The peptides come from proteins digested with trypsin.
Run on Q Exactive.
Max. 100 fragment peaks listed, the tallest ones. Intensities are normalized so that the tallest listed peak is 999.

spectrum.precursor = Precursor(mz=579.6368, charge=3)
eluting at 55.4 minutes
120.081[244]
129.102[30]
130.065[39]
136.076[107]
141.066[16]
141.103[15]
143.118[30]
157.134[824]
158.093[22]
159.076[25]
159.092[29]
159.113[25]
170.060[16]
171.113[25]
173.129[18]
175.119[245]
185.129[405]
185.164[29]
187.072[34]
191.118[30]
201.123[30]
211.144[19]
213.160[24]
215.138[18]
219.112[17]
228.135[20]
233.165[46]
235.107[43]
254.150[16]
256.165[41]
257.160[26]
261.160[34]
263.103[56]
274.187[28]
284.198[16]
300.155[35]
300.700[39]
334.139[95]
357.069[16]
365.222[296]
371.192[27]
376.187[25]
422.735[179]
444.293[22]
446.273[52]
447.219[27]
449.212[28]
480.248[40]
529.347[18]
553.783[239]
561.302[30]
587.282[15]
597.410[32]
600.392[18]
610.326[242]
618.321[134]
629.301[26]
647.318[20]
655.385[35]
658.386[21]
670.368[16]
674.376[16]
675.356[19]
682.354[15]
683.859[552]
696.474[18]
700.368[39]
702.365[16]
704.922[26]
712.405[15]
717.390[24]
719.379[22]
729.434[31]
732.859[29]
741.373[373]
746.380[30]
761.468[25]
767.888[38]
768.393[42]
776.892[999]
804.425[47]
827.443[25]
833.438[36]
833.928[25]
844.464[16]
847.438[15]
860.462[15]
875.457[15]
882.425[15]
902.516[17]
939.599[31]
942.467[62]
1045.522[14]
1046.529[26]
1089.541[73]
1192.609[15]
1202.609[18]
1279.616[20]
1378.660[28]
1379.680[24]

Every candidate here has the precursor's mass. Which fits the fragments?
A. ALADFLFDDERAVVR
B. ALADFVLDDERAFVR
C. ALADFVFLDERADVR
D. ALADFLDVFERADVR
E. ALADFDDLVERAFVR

A, ALADFLFDDERAVVR.

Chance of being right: 99%
Peak annotations: 175.12 [y1], 274.19 [y2], 444.29 [y4], 600.39 [y5], 300.70 [y5(2+)], 729.43 [y6], 365.22 [y6(2+)], 844.46 [y7], 422.74 [y7(2+)], 480.25 [y8(2+)], 553.78 [y9(2+)], 610.33 [y10(2+)], 683.86 [y11(2+)], 741.37 [y12(2+)], 776.89 [y13(2+)], 833.44 [y14(2+)], 185.13 [b2], 256.17 [b3], 371.19 [b4], 158.09 [y1-NH3], 257.16 [y2-NH3], 712.41 [y6-NH3], 827.44 [y7-NH3], 942.47 [y8-NH3], 1089.54 [y9-NH3], 1202.61 [y10-NH3], 732.86 [y12-NH3(2+)], 767.89 [y13-H2O(2+)], 157.13 [a2], 143.12 [int AV-CO], 159.08 [int AD-CO], 171.11 [int AV], 187.07 [int AD], 233.17 [int FL-CO], 235.11 [int DF-CO], 261.16 [int FL], 263.10 [int DF], 300.16 [int LAD], 334.14 [int ADF], 376.19 [int DFL], 120.08 [Imm-F], 768.39 [y13-H2O(2+) 13C]